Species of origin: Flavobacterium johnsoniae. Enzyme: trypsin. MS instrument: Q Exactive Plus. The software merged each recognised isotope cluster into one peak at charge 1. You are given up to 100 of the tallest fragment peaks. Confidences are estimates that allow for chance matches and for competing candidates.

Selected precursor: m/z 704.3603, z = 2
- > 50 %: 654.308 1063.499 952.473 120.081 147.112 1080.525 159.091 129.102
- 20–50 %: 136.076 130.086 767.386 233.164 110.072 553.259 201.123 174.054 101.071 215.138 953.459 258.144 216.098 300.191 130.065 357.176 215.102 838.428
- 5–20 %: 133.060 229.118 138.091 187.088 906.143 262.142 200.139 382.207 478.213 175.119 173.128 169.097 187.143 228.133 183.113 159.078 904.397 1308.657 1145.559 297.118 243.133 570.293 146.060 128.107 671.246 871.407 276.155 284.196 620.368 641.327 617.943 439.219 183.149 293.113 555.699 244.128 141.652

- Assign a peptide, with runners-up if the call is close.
  VN(+0.98)LQNAITNYEK - 99%

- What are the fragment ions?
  {"y1": 147.112, "y2": 276.155, "y3": 439.219, "y4": 553.259, "y5": 654.308, "y6": 767.386, "y7": 838.428, "y8": 952.473, "y9": 1080.525, "y11": 1308.657, "b2": 215.102, "b5": 570.293, "b6": 641.327, "y1-H2O": 129.102, "y1-NH3": 130.086, "y2-H2O": 258.144, "y9-NH3": 1063.499, "a3": 300.191, "IT-CO internal": 187.143, "N(+0.98)L-CO internal": 201.123, "IT internal": 215.138, "TN internal": 216.098, "N(+0.98)L internal": 229.118, "YE internal": 293.113, "N(+0.98)LQ internal": 357.176, "imm. Q": 101.071, "imm. Y": 136.076}